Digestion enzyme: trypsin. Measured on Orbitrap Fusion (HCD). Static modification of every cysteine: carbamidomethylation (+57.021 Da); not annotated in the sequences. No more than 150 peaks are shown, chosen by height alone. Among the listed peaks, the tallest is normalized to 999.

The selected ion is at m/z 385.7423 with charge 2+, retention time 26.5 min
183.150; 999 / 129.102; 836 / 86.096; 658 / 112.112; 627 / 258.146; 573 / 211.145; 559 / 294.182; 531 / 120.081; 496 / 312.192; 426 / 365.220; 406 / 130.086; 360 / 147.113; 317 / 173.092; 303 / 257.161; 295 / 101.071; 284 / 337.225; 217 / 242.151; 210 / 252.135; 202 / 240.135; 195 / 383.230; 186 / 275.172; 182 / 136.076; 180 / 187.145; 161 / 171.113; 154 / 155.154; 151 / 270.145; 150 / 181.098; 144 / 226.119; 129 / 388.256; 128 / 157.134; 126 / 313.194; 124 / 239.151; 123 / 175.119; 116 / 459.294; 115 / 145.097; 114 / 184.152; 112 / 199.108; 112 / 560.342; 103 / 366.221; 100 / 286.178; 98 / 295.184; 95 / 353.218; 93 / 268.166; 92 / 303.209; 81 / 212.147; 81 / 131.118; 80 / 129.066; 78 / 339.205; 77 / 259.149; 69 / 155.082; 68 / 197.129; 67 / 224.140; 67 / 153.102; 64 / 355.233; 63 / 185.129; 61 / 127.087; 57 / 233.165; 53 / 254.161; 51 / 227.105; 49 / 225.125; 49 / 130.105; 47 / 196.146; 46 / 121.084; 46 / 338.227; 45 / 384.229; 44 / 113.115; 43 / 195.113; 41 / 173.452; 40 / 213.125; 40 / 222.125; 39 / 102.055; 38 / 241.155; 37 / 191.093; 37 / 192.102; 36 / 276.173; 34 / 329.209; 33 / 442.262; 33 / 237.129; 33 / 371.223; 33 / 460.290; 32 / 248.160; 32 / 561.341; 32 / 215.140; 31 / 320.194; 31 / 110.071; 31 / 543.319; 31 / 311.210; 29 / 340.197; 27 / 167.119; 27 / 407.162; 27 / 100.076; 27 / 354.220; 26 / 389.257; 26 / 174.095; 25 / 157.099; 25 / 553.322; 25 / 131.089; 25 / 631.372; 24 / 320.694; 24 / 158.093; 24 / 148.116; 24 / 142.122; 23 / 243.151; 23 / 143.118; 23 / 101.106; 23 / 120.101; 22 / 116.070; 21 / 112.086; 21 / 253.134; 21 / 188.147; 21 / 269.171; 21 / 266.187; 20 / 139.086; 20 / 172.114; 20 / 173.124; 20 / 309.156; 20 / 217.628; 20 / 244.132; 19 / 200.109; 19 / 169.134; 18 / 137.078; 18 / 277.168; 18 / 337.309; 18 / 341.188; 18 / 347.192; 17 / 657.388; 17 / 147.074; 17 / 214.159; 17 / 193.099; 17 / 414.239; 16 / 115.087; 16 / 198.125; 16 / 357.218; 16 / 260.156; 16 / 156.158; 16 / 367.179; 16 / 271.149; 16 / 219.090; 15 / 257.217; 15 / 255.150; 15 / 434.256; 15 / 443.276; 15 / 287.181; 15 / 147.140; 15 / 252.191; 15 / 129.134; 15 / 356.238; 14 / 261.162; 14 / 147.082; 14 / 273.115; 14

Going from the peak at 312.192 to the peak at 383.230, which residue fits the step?
The gap equals 71.038 and corresponds to alanine (A), which has a residue mass of 71.037.

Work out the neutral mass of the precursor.
(m/z − 1.00728) × 2 = 769.470 Da.

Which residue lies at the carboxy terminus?
Lysine (K).

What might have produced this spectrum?
- [+26.0157]-LATALQK | 90%

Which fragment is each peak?
86.096: imm(L/I); 101.071: imm(Q); 101.106: imm(K); 112.112: a(1); 113.115: a(1)+i; 129.102: y(1)-H2O; 130.086: y(1)-NH3; 130.105: y(1)-H2O+i; 131.089: y(1)-NH3+i; 145.097: internal-AT-CO; 147.113: y(1); 148.116: y(1)+i; 155.082: internal-AT-H2O; 157.134: internal-AL-CO; 173.092: internal-AT; 174.095: internal-AT+i; 183.150: a(2); 184.152: a(2)+i; 185.129: internal-AL; 211.145: b(2); 212.147: b(2)+i; 242.151: internal-LQ; 257.161: y(2)-H2O; 258.146: y(2)-NH3; 259.149: y(2)-NH3+i; 268.166: internal-TAL-H2O; 269.171: internal-TAL-H2O+i; 275.172: y(2); 276.173: y(2)+i; 286.178: internal-TAL; 287.181: internal-TAL+i; 294.182: b(3)-H2O; 295.184: b(3)-H2O+i; 312.192: b(3); 313.194: b(3)+i; 355.233: a(4); 356.238: a(4)+i; 365.220: b(4)-H2O; 366.221: b(4)-H2O+i; 383.230: b(4); 388.256: y(3); 389.257: y(3)+i; 442.262: y(4)-NH3; 459.294: y(4); 543.319: y(5)-NH3; 560.342: y(5); 561.341: y(5)+i; 631.372: y(6)

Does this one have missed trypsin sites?
No missed cleavages.

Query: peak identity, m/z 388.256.
Ion: y(3). m/z: 388.256. Corresponds to the last 3 residues (LQK), charge 1+.

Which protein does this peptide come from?
Tropomyosin beta chain (Tpm2, P58774), residues 106 to 112 (other genes whose proteins hold it: 4).